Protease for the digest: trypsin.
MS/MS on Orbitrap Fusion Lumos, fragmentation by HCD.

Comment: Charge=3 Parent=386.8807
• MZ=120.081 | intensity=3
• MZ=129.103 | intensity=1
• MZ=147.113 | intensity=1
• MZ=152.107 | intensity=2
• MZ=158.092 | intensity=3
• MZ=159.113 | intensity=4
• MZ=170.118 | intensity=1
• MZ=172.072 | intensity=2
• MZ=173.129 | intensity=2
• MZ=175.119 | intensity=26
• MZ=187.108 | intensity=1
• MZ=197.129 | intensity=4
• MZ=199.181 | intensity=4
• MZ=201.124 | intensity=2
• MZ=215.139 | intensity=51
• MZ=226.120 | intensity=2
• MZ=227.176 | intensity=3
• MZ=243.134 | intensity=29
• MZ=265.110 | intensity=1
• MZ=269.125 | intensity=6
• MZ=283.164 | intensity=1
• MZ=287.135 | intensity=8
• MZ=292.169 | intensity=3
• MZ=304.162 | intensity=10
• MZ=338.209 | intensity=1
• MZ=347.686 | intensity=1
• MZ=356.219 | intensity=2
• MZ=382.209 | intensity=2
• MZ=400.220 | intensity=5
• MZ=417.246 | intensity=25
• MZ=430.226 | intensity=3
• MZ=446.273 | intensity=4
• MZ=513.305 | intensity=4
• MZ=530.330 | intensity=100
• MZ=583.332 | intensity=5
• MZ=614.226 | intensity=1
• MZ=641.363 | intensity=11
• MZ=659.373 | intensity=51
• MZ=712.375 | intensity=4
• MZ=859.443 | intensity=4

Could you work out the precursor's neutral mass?
1157.620 Da, i.e. (m/z − 1.00728) × 3.

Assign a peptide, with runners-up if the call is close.
LSVFEHSLAR, 99%

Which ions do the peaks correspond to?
[(175.119, "y(1)"), (446.273, "y(4)"), (583.332, "y(5)"), (292.169, "y(5)^2"), (712.375, "y(6)"), (859.443, "y(7)"), (430.226, "y(7)^2"), (201.124, "b(2)"), (158.092, "y(1)-NH3"), (283.164, "y(5)-H2O^2"), (347.686, "y(6)-H2O^2"), (173.129, "a(2)"), (120.081, "immonium F")]

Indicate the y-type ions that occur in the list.
y1, y4, y5, y6 and y7.

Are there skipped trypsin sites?
Count: 0.

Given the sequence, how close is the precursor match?
The calculated m/z is 386.8804, so the error is +0.8 ppm.

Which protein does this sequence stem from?
FHA domain containing protein (Moth_0907, Q2RK15), residues 69 to 78 (other genes whose proteins hold it: 1).